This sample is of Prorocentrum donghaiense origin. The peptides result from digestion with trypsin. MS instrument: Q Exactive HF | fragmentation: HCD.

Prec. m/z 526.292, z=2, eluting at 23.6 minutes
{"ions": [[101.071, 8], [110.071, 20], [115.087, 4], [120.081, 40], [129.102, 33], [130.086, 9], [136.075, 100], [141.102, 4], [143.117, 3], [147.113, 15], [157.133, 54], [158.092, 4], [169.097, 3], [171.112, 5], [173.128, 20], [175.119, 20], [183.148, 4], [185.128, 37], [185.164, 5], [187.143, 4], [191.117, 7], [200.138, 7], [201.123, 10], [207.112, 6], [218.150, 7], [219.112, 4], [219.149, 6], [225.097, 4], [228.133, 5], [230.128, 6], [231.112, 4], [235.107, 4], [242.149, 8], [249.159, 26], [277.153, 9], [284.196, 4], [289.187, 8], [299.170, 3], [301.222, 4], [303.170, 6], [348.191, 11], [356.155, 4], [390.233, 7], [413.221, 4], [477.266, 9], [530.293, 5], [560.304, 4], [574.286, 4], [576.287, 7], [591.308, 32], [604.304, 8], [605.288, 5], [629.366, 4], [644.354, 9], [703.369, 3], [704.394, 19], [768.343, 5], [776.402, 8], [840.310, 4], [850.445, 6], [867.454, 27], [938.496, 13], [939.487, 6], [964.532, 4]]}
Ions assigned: y1 +K (147.11) | y2 +A (218.15) | y3 +A (289.19) | y4 +T (390.23) | y5 +S (477.27) | y6 +N (591.31) | y7 +L (704.39) | y8 +Y (867.45) | y9 +A (938.50) | b2 +LA (185.13) | b3 +Y (348.19) | y1-H2O (129.10) | y1-NH3 (130.09) | y2-H2O (200.14) | y2-NH3 (201.12) | y5-H2O^2 (230.13) | y6-NH3 (574.29) | a2 (157.13) | int AY-CO (207.11) | int LN (228.13) | int AY (235.11) | int YL-CO (249.16) | int YL (277.15) | Imm-Y (136.08)
ID: LAYLNSTAAK 99%
Calculated mass: 1050.5710 Da
Share of listed intensity explained: 62%
Cleavages seen: 9 of 9
From protein: glycerol-3-phosphate dehydrogenase (PCOR1329_LOCUS14856, A0ABN9QWU4)
Protein positions: 642-651
Order not fixed by the main ion series: none